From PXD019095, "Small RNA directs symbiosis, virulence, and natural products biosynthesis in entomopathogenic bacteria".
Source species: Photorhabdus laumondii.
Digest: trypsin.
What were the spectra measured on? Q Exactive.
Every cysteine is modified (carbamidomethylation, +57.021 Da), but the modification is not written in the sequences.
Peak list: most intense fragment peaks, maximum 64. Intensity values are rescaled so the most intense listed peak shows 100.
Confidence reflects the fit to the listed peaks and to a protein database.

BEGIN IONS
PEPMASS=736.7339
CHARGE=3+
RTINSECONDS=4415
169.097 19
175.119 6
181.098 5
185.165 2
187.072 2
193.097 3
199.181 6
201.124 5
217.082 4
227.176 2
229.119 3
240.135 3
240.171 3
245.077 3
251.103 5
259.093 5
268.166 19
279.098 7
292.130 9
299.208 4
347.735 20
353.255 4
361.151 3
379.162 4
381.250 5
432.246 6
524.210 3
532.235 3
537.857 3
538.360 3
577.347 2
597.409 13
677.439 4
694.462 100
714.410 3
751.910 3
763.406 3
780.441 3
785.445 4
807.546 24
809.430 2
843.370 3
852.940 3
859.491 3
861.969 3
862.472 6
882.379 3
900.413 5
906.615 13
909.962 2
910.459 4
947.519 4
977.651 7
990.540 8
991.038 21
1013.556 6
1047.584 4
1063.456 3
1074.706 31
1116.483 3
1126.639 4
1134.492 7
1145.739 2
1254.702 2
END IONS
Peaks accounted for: y6 694.462, y10 1074.706, y7 807.546, y6++ 347.735, int(AP) 169.097, int(PAV) 268.166, y8 906.615, y5 597.409, b2 292.130, y9 977.651, b10 1134.492, y1 175.119, int(IL-CO) 199.181, int(PAVL) 381.250, int(SY) 251.103, y6-NH3 677.439, b3 379.162, y5++ 299.208, b9 1063.456, y10++ M+1 538.360, b7 843.370, y10++ 537.857, int(APA) 240.135, b3-H2O 361.151, b10-H2O 1116.483, b8-H2O 882.379, b4-H2O 524.210, y11 1145.739, int(IL) 227.176
Potential peptides:
1. YQSYIGMGYAPAVLPPVILR, probability 99%
Mods: none | Elemental formula: C105H162N24O26S | Monoisotopic mass: 2207.1813 Da | Protein match: Glycine dehydrogenase (decarboxylating) (gcvP, Q7N199) | Measured neutral mass: 2207.180 Da | Order not fixed by the main ion series: Y1-Q2, Y4-M7, G8-Y9, P16-L19